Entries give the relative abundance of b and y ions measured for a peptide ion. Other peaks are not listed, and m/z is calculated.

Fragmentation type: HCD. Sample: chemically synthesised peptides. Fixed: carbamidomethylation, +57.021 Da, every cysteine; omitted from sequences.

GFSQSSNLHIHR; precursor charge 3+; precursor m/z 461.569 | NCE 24
175.119	7	y1
205.097	19	b2
213.135	1	y3(2+)
281.664	2	y4(2+)
292.129	4	b3
312.178	8	y2
338.206	1	y5(2+)
395.228	2	y6(2+)
420.188	1	b4
425.262	7	y3
438.744	8	y7(2+)
482.260	46	y8(2+)
507.220	1	b5
546.289	11	y9(2+)
562.321	7	y4
589.805	100	y10(2+)
663.339	1	y11(2+)
675.405	2	y5
789.448	1	y6
876.480	2	y7
963.512	5	y8

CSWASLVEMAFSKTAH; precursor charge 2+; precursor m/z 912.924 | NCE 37
156.077	100	y1
227.114	14	y2
248.070	87	b2
328.162	48	y3
434.149	76	b3
456.257	42	y4
543.289	51	y5
690.357	23	y6
1021.477	24	y9
1120.546	19	y10
1391.699	17	y13

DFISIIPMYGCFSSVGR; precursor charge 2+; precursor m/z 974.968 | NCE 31
175.119	3	y1
263.103	23	b2
376.187	16	b3
463.219	14	b4
576.303	9	b5
630.779	3	y11(2+)
869.393	7	y8
1032.457	3	y9
1163.497	6	y10
1260.550	100	y11
1373.634	17	y12
1573.750	4	y14

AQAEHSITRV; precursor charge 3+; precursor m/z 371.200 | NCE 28
118.086	2	y1
200.103	24	b2
271.140	2	b3
274.187	4	y2
356.709	60	y6(2+)
375.235	33	y3
421.230	6	y7(2+)
456.749	28	y8(2+)
488.319	30	y4
520.778	2	y9(2+)
575.351	100	y5
712.410	21	y6
841.453	5	y7

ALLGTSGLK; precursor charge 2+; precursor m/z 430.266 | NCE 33
147.113	29	y1
185.128	40	b2
260.197	42	y2
317.218	10	y3
404.250	12	y4
505.298	12	y5
562.320	81	y6
675.404	100	y7
788.488	3	y8

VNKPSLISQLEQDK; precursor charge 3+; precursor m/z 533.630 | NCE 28
147.113	6	y1
214.119	11	b2
262.140	10	y2
316.666	6	y5(2+)
320.195	7	b6(2+)
342.214	4	b3
376.737	9	b7(2+)
380.695	4	y6(2+)
390.198	15	y3
420.253	7	b8(2+)
424.211	17	y7(2+)
439.266	1	b4
480.753	5	y8(2+)
484.282	6	b9(2+)
519.241	50	y4
526.298	3	b5
537.295	1	y9(2+)
540.824	2	b10(2+)
605.346	1	b11(2+)
629.338	10	y11(2+)
632.325	84	y5
639.382	88	b6
693.385	19	y12(2+)
726.888	1	b13(2+)
750.407	21	y13(2+)
752.466	25	b7
760.384	27	y6
839.499	6	b8
847.416	100	y7
960.500	7	y8
967.557	9	b9
1073.584	1	y9
1080.641	1	b10
1160.616	1	y10
1257.668	7	y11

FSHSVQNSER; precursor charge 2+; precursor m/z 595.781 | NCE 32
175.119	21	y1
372.167	20	b3
391.194	6	y3
459.199	12	b4
478.731	99	y8(2+)
505.237	10	y4
522.247	25	y9(2+)
633.295	28	y5
732.363	35	y6
819.396	100	y7
956.454	12	y8

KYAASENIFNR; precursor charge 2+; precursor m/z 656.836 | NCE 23
175.119	6	y1
289.162	5	y2
292.166	18	b2
363.203	6	b3
434.240	13	b4
436.230	10	y3
521.272	5	b5
592.788	16	y10(2+)
650.314	8	b6
663.357	14	y5
792.400	9	y6
877.441	7	b8
879.432	33	y7
950.469	33	y8
1021.506	100	y9
1138.553	7	b10
1184.569	84	y10

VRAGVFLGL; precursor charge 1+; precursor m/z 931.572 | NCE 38
132.102	11	y1
189.123	21	y2
256.177	100	b2
302.207	25	y3
327.214	35	b3
483.304	35	b5
630.372	46	b6
743.456	23	b7
800.478	35	b8
832.504	28	y8

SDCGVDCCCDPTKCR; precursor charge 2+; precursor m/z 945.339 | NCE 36
175.119	11	y1
203.066	3	b2
335.150	19	y2
363.097	6	b3
420.118	12	b4
463.245	5	y3
661.345	100	y5
686.249	5	y10(2+)
776.372	8	y6
936.403	11	y7
1096.433	14	y8
1256.464	5	y9
1371.491	17	y10

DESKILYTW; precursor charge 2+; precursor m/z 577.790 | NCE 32
205.097	100	y1
245.077	27	b2
306.145	78	y2
332.109	5	b3
460.204	12	b4
469.208	3	y3
573.288	31	b5
686.372	31	b6
823.471	3	y6
849.435	19	b7
910.503	14	y7
950.483	9	b8

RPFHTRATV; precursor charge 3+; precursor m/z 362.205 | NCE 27
110.071	52	imm H
118.086	15	y1
219.134	4	y2
254.161	27	b2
269.648	22	b4(2+)
274.164	1	y5(2+)
290.171	1	y3
320.172	2	b5(2+)
342.693	15	y6(2+)
398.222	9	b6(2+)
401.230	68	b3
416.227	8	y7(2+)
433.741	7	b7(2+)
446.272	12	y4
464.754	8	y8(2+)
484.265	31	b8(2+)
538.288	6	b4
547.320	100	y5
639.336	2	b5
684.379	15	y6
831.447	4	y7
928.500	4	y8

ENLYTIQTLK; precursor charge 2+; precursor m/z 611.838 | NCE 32
147.113	10	y1
244.093	57	b2
260.197	7	y2
357.177	14	b3
361.245	25	y3
433.753	1	y7(2+)
489.303	26	y4
490.295	3	y8(2+)
520.240	1	b4
602.387	31	y5
621.288	1	b5
703.435	100	y6
866.498	78	y7
979.582	25	y8
1093.625	1	y9